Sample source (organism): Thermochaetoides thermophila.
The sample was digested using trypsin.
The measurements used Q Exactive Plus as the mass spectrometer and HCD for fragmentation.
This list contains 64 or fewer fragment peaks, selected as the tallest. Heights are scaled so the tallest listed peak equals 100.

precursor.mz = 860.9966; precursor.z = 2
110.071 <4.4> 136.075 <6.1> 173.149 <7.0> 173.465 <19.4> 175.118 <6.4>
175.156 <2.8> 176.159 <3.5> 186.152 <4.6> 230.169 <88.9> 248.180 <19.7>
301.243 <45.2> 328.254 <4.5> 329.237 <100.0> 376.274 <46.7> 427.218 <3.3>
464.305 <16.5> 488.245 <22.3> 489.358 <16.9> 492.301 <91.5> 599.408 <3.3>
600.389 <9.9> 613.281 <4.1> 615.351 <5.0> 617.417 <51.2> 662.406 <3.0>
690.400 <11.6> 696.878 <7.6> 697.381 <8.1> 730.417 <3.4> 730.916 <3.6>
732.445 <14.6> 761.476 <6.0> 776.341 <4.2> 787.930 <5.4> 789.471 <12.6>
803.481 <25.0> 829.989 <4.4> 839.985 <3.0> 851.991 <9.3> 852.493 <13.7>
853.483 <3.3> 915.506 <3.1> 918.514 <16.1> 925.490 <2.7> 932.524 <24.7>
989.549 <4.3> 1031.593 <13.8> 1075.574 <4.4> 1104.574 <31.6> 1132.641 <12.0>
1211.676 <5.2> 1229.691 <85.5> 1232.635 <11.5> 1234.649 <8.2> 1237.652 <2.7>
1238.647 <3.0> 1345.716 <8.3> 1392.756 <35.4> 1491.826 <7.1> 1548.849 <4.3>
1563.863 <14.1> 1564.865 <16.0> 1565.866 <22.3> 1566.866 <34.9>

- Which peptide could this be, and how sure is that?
  (+229.16)-VYPTVEADQLK(+229.16)
Confidence in the match: 99%

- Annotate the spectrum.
  Imm-Y (136.075), intact tag (230.169), a1 (301.243), b1 (329.237), y1 (376.274), internal-PTVE (427.218), a2 (464.305), y2 (489.358), b2 (492.301), y3-H2O (599.408), y3-NH3 (600.389), internal-PTVEAD (613.281), y9 2+ (615.351), y3 (617.417), a4 (662.406), b4 (690.400), y10 2+ (696.878), y10 2+ isotope (697.381), y4 (732.445), a5 (761.476), b5 (789.471), y5 (803.481), precursor-H2O 2+ (851.991), precursor-H2O 2+ isotope (852.493), b6 (918.514), y6 (932.524), b7 (989.549), y7 (1031.593), b8 (1104.574), y8 (1132.641), y9-H2O (1211.676), y9 (1229.691), b9 (1232.635), b10 (1345.716), y10 (1392.756)

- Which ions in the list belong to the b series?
  b1, b2, b4, b5, b6, b7, b8, b9 and b10.

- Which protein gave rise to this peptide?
  Putative mRNA decapping protein (CTHT_0038110, G0S8A3, Chaetomium thermophilum), residues 235 to 245.

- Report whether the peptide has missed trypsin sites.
  Count: 0.